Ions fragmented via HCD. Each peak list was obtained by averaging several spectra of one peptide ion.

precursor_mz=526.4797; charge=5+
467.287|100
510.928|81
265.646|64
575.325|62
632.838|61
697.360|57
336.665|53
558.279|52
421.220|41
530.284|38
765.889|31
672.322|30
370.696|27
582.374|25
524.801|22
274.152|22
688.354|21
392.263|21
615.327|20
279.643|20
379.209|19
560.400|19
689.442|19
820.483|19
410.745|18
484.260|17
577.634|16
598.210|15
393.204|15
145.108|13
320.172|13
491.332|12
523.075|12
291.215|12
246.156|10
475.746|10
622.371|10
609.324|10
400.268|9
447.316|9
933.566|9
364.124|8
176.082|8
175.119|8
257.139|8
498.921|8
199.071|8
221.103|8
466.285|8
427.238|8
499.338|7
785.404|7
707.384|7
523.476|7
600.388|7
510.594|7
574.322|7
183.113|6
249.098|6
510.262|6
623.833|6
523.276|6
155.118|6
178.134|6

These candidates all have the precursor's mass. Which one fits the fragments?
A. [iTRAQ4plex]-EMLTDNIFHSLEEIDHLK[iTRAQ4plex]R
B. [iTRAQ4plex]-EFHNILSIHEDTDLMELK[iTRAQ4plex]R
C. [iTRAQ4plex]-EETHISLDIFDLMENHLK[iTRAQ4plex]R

B

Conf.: 0.99
Assigned peaks:
m/z 175.12: y1
m/z 447.32: y2
m/z 560.40: y3
m/z 689.44: y4
m/z 820.48: y5
m/z 410.75: y5++
m/z 933.57: y6
m/z 467.29: y6++
m/z 524.80: y7++
m/z 575.33: y8++
m/z 632.84: y9++
m/z 697.36: y10++
m/z 765.89: y11++
m/z 510.93: y11+++
m/z 577.63: y13+++
m/z 615.33: y14+++
m/z 274.15: b1
m/z 421.22: b2
m/z 558.28: b3
m/z 279.64: b3++
m/z 672.32: b4
m/z 336.67: b4++
m/z 785.40: b5
m/z 393.20: b5++
m/z 623.83: y9-H2O++
m/z 688.35: y10-H2O++
m/z 484.26: b7-H2O++
m/z 246.16: a1
m/z 530.28: a3
m/z 523.08: precursor-NH3^5
m/z 145.11: intact tag
m/z 523.28: precursor-NH3^5 M+1
m/z 523.48: precursor-NH3^5 M+2